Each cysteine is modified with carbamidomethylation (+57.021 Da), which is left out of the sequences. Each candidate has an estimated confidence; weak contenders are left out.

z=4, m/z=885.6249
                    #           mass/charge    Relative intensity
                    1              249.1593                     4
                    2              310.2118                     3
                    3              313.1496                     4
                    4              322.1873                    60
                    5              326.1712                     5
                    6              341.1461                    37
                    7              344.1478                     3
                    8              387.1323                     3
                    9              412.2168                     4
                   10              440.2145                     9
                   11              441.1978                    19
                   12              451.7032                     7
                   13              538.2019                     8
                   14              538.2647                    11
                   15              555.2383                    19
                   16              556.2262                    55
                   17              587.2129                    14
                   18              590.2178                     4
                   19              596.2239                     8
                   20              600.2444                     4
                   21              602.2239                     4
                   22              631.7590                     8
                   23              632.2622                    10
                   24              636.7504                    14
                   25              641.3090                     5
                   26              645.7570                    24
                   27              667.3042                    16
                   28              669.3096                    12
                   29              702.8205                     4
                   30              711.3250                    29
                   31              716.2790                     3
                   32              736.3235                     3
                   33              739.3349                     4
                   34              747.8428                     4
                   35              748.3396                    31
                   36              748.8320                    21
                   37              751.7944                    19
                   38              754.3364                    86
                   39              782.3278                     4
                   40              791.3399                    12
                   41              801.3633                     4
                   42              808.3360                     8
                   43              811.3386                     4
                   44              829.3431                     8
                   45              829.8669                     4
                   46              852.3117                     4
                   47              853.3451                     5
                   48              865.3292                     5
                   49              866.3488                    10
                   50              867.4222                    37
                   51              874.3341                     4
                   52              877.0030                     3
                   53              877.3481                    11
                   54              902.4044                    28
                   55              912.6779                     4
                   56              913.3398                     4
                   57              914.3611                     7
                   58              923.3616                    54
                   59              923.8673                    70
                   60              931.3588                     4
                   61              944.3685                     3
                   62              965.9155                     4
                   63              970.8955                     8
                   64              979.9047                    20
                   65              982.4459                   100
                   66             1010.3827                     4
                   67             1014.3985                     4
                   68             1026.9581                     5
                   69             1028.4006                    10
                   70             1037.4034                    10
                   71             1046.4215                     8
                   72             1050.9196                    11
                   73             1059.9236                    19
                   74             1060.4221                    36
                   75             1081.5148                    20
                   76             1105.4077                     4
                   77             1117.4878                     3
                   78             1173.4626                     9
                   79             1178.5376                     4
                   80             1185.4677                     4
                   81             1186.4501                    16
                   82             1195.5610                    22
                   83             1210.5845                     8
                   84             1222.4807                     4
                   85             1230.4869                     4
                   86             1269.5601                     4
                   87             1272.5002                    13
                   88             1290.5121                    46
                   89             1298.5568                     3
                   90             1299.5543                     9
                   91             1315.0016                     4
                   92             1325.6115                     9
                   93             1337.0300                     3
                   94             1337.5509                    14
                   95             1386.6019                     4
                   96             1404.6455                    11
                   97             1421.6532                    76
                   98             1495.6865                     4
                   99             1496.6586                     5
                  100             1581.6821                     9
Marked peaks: y2 +FR 322.19 | y4 +TD 538.26 | y5 +E 667.30 | y6 +S 754.34 | y7 +I 867.42 | y8 +D 982.45 | y9 +V 1081.51 | y10 +N 1195.56 | y12 +PE 1421.65 | y12^2+ 711.33 | y13 +C 1581.68 | y13^2+ 791.34 | b5 590.22 | b7 +FD 852.31 | b10^2+ +HDS 596.22 | b11 +V 1290.51 | b11^2+ 645.76 | b13^2+ +PD 751.79 | b14^2+ +I 808.34 | b16^2+ +DD 923.36 | b17^2+ +I 979.90 | b18^2+ +C 1059.92 | b20^3+ +PE 782.33 | b22^3+ +NV 853.35 | b23^2+ +D 1337.03 | y6-18 736.32 | y10-17 1178.54 | y12-17 1404.65 | y12-17^2+ 702.82 | b10-18^2+ 587.21 | b11-18 1272.50 | b11-18^2+ 636.75 | b16-18^2+ 914.36 | b17-18^2+ 970.90 | b18-18^2+ 1050.92 | internal PDI 326.17 | internal PEN 341.15 | internal DID 344.15 | internal CPE 387.13 | internal PENV 440.21 | internal PDID 441.20 | internal PENVD 555.24 | internal PDIDD 556.23 | internal PDIDDI 669.31 | b16^2+ isotope 923.87 | b18^2+ isotope 1060.42
Assignment: ACKDDFDHDSVPDIDDICPENVDISETDFR - 99%
Molecular formula: C147H219N39O59S2
Intensity explained: 74%
From protein: Thrombospondin-1 (THBS1, P07996)
Position in protein: 929-958
Measured neutral mass: 3538.470 Da

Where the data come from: The sample derives from Homo sapiens. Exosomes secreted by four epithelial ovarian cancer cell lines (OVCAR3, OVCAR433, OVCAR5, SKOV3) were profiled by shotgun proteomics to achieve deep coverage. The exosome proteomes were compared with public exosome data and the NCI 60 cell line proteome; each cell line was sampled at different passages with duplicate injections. The sample: strain: OVCAR433; material: exosomes from cell culture; health: epithelial ovarian cancer; method: Q Exactive LC-MS/MS. The peptide ions were fragmented by HCD.